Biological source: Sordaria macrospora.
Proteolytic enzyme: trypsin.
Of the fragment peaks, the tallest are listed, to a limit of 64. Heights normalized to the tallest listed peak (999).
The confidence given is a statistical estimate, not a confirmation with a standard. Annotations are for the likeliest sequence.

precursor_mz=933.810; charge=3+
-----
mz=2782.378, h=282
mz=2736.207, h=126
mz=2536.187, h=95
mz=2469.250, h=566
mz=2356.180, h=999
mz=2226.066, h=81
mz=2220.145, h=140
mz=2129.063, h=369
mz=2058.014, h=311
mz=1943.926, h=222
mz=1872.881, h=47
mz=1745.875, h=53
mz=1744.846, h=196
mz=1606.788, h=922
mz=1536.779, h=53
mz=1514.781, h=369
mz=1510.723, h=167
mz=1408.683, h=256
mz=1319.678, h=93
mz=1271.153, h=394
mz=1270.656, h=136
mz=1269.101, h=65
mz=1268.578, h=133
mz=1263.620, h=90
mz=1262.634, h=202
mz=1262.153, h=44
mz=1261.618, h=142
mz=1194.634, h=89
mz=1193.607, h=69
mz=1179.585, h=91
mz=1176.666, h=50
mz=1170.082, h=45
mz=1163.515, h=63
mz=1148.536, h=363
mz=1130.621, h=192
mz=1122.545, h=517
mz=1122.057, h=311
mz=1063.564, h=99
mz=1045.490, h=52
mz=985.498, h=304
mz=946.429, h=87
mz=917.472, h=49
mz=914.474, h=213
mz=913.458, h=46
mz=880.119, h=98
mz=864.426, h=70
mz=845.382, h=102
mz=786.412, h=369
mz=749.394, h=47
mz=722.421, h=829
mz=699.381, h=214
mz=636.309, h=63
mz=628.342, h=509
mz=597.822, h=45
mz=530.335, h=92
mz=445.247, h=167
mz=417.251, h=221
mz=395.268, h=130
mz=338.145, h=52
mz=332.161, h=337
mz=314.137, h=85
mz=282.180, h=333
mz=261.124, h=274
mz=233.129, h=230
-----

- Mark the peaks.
  417.251 y3 +IER; 628.342 y5 +PN; 699.381 y6 +A; 786.412 y7 +S; 914.474 y8 +Q; 985.498 y9 +A; 1148.536 y10 +M[Dioxidation]; 1261.618 y11 +L; 1408.683 y12 +F; 1606.788 y14 +PT; 1872.881 y16 +EH; 1943.926 y17 +A; 261.124 b2 +YP; 332.161 b3 +A; 445.247 b4 +L; 233.129 a2; 282.180 internal-PAL; 338.145 internal-AEH; 395.268 internal-PALL

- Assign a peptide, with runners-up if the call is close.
  YPALLNALAEHPTFLM[Dioxidation]AQSAPNIER
Match confidence: probable, 90%

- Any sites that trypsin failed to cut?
  None were missed.

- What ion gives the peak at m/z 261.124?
  The identity of the m/z 261.124 peak is b2: the first 2 residues (YP), charge 1+.

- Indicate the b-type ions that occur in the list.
  b2, b3 and b4.